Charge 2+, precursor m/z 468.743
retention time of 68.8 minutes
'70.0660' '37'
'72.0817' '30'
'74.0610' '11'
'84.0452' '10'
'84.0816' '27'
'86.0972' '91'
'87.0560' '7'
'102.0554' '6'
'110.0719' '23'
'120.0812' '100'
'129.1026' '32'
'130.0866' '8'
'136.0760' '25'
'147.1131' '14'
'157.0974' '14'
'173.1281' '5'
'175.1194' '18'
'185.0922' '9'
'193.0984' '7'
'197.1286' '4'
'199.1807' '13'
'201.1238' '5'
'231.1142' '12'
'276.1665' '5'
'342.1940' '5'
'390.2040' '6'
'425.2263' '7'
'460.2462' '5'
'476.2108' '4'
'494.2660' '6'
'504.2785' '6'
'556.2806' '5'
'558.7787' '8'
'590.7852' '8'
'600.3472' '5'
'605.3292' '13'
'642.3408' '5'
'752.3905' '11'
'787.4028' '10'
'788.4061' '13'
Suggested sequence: SPFTVETR (almost certain, 99%)
Theoretical neutral mass: 935.4712 Da; Bond coverage: 6 of 7; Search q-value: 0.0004; Organism: Saccharomyces cerevisiae; Measured neutral mass: 935.471 Da
Identified fragments: 70.07 Imm-P, 72.08 Imm-V, 74.06 Imm-T, 84.05 Imm-E-H2O, 102.06 Imm-E, 120.08 Imm-F, 157.10 a2, 175.12 y1, 185.09 b2, 276.17 y2, 425.23 y7²⁺, 504.28 y4, 605.33 y5, 752.39 y6

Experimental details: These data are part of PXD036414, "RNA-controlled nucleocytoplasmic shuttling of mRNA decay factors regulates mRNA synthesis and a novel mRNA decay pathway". Organism(s): Saccharomyces cerevisiae. The protease used was trypsin. Instrument and fragmentation method: Q Exactive, HCD.